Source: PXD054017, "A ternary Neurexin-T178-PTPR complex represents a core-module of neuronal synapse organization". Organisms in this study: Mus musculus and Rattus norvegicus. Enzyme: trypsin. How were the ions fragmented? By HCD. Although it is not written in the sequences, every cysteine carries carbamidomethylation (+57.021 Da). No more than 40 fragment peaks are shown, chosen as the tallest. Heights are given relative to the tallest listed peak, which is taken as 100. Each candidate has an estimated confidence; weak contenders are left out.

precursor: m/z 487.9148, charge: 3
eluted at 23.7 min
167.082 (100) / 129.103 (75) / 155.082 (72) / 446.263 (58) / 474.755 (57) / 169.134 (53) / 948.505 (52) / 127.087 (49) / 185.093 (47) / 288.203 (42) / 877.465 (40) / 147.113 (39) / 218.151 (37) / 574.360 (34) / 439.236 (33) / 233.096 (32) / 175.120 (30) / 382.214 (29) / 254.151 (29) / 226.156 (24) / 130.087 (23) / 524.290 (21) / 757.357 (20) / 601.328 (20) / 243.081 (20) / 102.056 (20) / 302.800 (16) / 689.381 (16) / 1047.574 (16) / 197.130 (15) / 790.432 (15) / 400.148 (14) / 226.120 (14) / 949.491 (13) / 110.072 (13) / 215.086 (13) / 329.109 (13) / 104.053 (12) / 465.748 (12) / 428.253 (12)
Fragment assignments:
147.113 → y(1)+ +K
446.263 → y(4)+ +PTT
574.360 → y(5)+ +K
689.381 → y(6)+ +D
790.432 → y(7)+ +T
877.465 → y(8)+ +S
439.236 → y(8)++
948.505 → y(9)+ +A
474.755 → y(9)++
1047.574 → y(10)+ +V
524.290 → y(10)++
382.214 → y(11)+++ +P
601.328 → y(12)++ +G
129.103 → y(1)-H2O+
130.087 → y(1)-NH3+
428.253 → y(4)-H2O+
465.748 → y(9)-H2O++
243.081 → b(2)-H2O+
102.056 → a(1)+
233.096 → a(2)+
127.087 → internal-GP-CO
155.082 → internal-GP
169.134 → internal-PV-CO
197.130 → internal-PV
226.156 → internal-KP
254.151 → internal-GPV
104.053 → M immonium
Rank 1: EMGPVASTDKPTTK (prob. 0.99)
Mods: none
Monoisotopic mass: 1460.7181 Da
Precursor mass error: +3.1 ppm
Explained intensity: 70%
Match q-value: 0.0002
Source protein: protein-tyrosine-phosphatase (Ptprt, A0ABK0M3K7)
Position in protein: 820-833
Stretches of unproven order: E1-M2, P11-T13